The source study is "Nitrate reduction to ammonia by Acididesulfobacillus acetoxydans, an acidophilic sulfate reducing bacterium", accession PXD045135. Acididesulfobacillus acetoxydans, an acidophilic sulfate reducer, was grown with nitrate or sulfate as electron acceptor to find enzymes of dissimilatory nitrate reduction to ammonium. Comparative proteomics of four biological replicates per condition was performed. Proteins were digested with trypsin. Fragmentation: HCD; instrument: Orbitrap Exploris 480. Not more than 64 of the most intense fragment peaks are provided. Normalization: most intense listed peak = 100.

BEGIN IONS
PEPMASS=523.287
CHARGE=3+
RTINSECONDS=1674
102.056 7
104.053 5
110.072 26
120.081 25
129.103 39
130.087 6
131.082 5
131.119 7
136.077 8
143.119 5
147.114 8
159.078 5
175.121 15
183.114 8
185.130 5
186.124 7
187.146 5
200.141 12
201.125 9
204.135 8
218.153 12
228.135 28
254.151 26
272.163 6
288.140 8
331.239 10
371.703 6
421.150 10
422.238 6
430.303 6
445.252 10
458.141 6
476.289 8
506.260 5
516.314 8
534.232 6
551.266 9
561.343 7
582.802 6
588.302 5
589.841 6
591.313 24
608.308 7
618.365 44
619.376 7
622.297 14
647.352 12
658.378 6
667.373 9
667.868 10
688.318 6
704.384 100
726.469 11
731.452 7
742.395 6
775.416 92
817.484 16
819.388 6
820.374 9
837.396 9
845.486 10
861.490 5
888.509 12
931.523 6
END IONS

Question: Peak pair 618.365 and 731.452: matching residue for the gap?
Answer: The distance between the peaks is 113.087, which fits the residue mass of leucine or isoleucine (L/I), 113.084.

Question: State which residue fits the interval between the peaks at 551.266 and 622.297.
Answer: The spacing comes out at 71.031. That corresponds to alanine (A), residue mass 71.037.

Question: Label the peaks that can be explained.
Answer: 104.053 [imm M], 110.072 [imm H], 129.103 [y1-H2O], 130.087 [y1-NH3], 147.114 [y1], 200.141 [y2-H2O], 201.125 [y2-NH3], 218.153 [y2], 288.140 [int. GMV], 331.239 [y3], 421.150 [b4-NH3], 430.303 [y4], 534.232 [b5-NH3], 551.266 [b5], 561.343 [y5], 618.365 [y6], 622.297 [b6], 731.452 [y7], 819.388 [b8-H2O], 820.374 [b8-NH3], 837.396 [b8], 845.486 [y8]

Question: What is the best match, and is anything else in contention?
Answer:
1. QHGDLATNLGMVLAK | 99%